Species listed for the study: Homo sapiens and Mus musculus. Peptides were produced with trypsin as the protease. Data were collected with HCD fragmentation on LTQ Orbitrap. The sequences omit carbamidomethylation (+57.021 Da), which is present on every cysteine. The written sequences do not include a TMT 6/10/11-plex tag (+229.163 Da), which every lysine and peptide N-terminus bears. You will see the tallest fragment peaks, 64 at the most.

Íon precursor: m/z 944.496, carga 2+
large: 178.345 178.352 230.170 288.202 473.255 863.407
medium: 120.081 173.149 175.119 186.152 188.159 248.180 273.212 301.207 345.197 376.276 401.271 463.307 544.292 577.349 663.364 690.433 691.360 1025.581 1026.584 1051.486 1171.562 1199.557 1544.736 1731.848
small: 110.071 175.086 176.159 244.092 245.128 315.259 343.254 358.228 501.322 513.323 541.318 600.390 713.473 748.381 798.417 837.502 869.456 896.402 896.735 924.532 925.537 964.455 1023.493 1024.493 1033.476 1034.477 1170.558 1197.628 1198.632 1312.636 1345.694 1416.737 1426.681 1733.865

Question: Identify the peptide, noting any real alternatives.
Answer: AGDAFGDTSFLNSK
Est. probability: 99%

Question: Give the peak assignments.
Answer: 230.170: cleaved tag | 473.255: b3+ | 863.407: b7+ | 376.276: y1+ | 273.212: a1+ | 544.292: b4+ | 577.349: y3+ | 463.307: y2+ | 301.207: b1+ | 120.081: immonium F | 690.433: y4+ | 691.360: b5+ | 1026.584: y7+ isotope | 1025.581: y7+ | 663.364: a5+ | 1051.486: b9+ | 358.228: b2+ | 748.381: b6+ | 837.502: y5+ | 1198.632: y9+ isotope | 1024.493: a9+ isotope | 924.532: y6+ | 964.455: b8+ | 244.092: int. GDA | 1023.493: a9+ | 1197.628: y9+ | 1033.476: b9-H2O+